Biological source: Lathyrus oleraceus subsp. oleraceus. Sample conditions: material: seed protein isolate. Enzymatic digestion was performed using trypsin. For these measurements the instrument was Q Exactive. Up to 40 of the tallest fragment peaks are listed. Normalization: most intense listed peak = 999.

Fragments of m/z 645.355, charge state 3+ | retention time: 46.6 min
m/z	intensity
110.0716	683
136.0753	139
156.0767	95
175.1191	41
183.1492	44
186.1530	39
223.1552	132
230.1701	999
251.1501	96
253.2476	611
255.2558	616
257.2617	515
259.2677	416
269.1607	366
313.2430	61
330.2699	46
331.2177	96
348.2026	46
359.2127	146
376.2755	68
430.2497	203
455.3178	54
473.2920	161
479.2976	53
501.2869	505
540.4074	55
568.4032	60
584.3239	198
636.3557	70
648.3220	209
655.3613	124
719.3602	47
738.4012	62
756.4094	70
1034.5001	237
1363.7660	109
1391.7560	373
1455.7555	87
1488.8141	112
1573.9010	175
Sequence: (tmt)-EAAM(ox)ATYDK(tmt)PIHI
Conf.: 99%
Other contenders: none close
Monoisotopic mass: 1933.0385 Da | Order not fixed by the main ion series: T6-K9, P10-I11, H12-I13
Fragment annotation:
269.16,y2
479.30,y4
359.21,b1
430.25,b2
501.29,b3
648.32,b4
719.36,b5
1455.76,b9
251.15,y2-H2O
584.32,b4-CH4SO
655.36,b5-CH4SO
756.41,b6-CH4SO
1034.50,b8-CH4SO
1391.76,b9-CH4SO
1488.81,b10-CH4SO
331.22,a1
473.29,a3
348.20,internal-PIH
568.40,internal-K(tmt)PI
636.36,internal-YDK(tmt)
110.07,H immonium
136.08,Y immonium
230.17,intact tag